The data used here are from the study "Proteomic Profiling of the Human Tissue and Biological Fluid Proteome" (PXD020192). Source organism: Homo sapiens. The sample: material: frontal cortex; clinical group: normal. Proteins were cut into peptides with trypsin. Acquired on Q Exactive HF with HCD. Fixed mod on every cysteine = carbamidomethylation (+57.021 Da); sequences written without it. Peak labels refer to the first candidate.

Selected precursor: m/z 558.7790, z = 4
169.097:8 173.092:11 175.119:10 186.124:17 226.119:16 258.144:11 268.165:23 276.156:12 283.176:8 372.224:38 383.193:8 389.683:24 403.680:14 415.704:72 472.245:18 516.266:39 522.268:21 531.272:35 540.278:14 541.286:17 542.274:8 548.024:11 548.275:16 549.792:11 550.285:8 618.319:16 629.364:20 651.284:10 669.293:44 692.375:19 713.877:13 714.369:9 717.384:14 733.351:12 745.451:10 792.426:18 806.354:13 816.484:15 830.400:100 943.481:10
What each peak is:
y2-NH3 258.144
y3 372.224
b8++ 403.680
y6 629.364
b7-H2O 651.284
b7 669.293
y13++ 713.877
y7 792.426
b8 806.354
Assignment: GSGKDSHHPAR(cit)TAHYGSLPQK 35%